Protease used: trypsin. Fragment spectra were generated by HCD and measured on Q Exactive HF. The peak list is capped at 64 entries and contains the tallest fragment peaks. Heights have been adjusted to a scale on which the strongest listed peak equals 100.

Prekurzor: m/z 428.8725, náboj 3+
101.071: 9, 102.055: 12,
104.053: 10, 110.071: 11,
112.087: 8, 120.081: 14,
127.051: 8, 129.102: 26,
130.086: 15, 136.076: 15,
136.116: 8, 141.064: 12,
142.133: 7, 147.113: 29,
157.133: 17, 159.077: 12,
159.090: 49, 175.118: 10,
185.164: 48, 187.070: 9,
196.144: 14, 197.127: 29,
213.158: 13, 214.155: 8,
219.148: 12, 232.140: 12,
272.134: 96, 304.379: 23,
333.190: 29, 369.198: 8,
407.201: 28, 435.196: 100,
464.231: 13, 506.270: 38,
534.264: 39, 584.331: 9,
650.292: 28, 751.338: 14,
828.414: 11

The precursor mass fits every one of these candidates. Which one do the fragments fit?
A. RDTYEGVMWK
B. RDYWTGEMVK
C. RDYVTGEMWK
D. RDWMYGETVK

Choice C (RDYVTGEMWK). Matched b and y ions per candidate: 4 for A, 4 for B, 8 for C and 2 for D.

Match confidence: 99%
Fragment ions: 435.196 -> b3 | 272.134 -> b2 | 159.090 -> imm W | 534.264 -> b4 | 506.270 -> a4 | 147.113 -> y1 | 333.190 -> y2 | 650.292 -> y5 | 407.201 -> a3 | 129.102 -> y1-H2O | 136.076 -> imm Y | 130.086 -> y1-NH3 | 751.338 -> y6 | 464.231 -> y3 | 141.064 -> TG-H2O internal | 159.077 -> TG internal | 102.055 -> imm E | 104.053 -> imm M | 187.070 -> GE internal | 112.087 -> imm R-NH3